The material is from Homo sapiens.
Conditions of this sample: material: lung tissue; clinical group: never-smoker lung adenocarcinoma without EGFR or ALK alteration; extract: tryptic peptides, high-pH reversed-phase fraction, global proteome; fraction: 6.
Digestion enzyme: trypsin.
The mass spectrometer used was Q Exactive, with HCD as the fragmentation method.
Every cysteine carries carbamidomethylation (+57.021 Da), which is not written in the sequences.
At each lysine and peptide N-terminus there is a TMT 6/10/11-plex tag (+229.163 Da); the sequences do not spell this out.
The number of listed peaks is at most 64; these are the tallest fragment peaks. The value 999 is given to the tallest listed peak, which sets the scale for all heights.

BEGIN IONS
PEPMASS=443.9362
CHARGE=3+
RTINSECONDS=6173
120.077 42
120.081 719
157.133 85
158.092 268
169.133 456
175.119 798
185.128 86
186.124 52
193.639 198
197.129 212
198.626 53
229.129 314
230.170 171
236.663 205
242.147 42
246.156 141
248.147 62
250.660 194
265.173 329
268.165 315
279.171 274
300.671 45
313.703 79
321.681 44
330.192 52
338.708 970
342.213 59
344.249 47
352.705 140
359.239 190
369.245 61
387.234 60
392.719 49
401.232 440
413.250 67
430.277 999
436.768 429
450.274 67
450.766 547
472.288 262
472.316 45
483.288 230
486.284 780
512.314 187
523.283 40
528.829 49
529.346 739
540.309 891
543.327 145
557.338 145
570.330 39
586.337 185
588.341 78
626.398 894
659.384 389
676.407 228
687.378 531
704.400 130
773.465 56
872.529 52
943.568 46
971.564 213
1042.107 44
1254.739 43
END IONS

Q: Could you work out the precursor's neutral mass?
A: 1328.787 Da, found by subtracting 1.00728 from the m/z and multiplying the difference by 3.

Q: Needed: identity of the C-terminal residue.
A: R, that is, arginine.

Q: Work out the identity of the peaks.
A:
* 175.119 = y1
* 246.156 = y2
* 359.239 = y3
* 430.277 = y4
* 529.346 = y5
* 265.173 = y5²⁺
* 626.398 = y6
* 313.703 = y6²⁺
* 773.465 = y7
* 387.234 = y7²⁺
* 193.639 = b1²⁺
* 250.660 = b2²⁺
* 557.338 = b3
* 279.171 = b3²⁺
* 704.400 = b4
* 352.705 = b4²⁺
* 401.232 = b5²⁺
* 450.766 = b6²⁺
* 971.564 = b7
* 486.284 = b7²⁺
* 158.092 = y1-NH3
* 229.129 = y2-NH3
* 342.213 = y3-NH3
* 413.250 = y4-NH3
* 512.314 = y5-NH3
* 483.288 = b2-NH3
* 242.147 = b2-NH3²⁺
* 540.309 = b3-NH3
* 687.378 = b4-NH3
* 392.719 = b5-NH3²⁺
* 472.316 = a2
* 676.407 = a4
* 943.568 = a7
* 157.133 = internal AL-CO
* 169.133 = internal PV-CO
* 185.128 = internal AL
* 197.129 = internal PV
* 268.165 = internal PVA
* 120.081 = immonium F
* 230.170 = intact tag

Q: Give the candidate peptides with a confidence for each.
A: RNGFPVALAR (0.99)

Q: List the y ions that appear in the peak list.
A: y1, y2, y3, y4, y5, y6 and y7.